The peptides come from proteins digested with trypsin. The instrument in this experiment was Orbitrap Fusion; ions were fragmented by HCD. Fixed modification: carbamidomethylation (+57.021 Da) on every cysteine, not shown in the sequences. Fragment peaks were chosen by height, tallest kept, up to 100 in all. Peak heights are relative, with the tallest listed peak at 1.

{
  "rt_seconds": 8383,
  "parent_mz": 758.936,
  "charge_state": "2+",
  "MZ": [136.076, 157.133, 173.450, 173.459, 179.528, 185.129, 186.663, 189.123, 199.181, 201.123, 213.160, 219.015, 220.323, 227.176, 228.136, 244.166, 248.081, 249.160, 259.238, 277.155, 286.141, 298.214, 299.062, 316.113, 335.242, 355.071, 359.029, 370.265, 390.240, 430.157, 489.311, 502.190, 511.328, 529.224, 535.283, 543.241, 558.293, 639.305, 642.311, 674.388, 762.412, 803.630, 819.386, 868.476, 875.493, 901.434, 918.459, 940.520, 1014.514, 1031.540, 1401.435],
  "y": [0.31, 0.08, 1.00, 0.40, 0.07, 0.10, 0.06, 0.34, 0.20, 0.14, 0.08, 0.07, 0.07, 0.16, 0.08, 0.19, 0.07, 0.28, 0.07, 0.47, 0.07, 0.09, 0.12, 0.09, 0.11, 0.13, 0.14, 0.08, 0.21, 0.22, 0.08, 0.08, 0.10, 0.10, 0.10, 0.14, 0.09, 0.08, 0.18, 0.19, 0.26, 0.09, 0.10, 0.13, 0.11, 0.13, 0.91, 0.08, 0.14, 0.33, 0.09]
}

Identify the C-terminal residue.
Glycine, symbol G.

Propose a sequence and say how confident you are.
1. YLIVNAEDILAIIG - very strong, 99%

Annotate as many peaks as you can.
136.076,imm(Y)
189.123,y(2)
249.160,a(2)
277.155,b(2)
298.214,int. ILA
316.113,int. AED
390.240,b(3)
430.157,int. NAED
489.311,b(4)
674.388,b(6)
901.434,b(8)-NH3
918.459,b(8)
1014.514,b(9)-NH3
1031.540,b(9)

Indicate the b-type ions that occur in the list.
b2, b3, b4, b6, b8 and b9.

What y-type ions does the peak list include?
y2.